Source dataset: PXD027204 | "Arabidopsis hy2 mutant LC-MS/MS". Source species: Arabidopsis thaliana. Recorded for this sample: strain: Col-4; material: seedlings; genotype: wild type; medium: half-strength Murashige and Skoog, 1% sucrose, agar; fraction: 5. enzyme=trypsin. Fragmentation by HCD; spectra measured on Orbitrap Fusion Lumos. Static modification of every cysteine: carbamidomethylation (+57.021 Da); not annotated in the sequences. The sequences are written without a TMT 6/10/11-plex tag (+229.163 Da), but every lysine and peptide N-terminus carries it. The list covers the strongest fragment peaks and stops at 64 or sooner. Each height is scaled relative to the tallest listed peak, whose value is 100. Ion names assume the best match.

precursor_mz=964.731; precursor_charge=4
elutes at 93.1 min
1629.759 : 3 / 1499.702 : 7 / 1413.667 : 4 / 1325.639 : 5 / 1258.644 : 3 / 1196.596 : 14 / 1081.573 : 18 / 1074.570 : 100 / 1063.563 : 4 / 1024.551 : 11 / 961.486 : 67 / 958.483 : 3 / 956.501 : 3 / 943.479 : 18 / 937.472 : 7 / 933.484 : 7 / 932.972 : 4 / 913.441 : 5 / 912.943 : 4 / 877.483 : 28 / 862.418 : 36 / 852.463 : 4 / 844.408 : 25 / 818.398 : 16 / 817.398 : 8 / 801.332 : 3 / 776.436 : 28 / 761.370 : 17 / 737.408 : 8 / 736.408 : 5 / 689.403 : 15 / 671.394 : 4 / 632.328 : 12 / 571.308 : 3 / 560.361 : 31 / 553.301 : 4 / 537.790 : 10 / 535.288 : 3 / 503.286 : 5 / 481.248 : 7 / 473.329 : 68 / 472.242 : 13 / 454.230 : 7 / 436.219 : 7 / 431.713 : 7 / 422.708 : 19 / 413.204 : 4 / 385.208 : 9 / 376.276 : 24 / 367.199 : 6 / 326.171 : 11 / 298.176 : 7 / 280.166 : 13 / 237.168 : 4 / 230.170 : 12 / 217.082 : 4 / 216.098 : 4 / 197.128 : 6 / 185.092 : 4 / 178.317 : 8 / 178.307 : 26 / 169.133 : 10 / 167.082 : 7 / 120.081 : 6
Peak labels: 376.276: y1 +K; 473.329: y2 +P; 237.168: y2(2+); 560.361: y3 +S; 689.403: y4 +E; 776.436: y5 +S; 877.483: y6 +T; 1024.551: y7 +F; 1081.573: y8 +G; 1196.596: y9 +N(+0.98); 1325.639: y10 +E; 1499.702: y12 +SS; 912.943: y15(2+) +PVE; 503.286: b3 +AMA; 632.328: b4 +E; 761.370: b5 +E; 862.418: b6 +T; 961.486: b7 +V; 1074.570: b8 +L; 1258.644: b10 +PS; 671.394: y4-H2O; 1063.563: y8-H2O; 844.408: b6-H2O; 943.479: b7-H2O; 167.082: int. PS-H2O; 169.133: int. PV-CO; 185.092: int. PS; 197.128: int. PV; 216.098: int. SQ; 217.082: int. ES; 280.166: int. LPS-H2O; 298.176: int. LPS; 326.171: int. PVE; 385.208: int. PSLS; 413.204: int. PVES; 454.230: int. QPVE; 472.242: int. PSLSS; 571.308: int. PSLSSV; 120.081: immonium F; 230.170: cleaved tag; 913.441: y15(2+) M+1
Assignment: AMAEETVLPSLSSVATSQPVESSEN(+0.98)GFTSESPK, very strong
Modified residues: deamidation on N25
Elemental formula: C159[13C]8H269N37[15N]2O62S
Share of listed intensity explained: 79%
Backbone bonds with an ion: 19 of 32
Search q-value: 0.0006
Order taken from the database: A1-A3, P9-S10, L11-Q18, P19-E21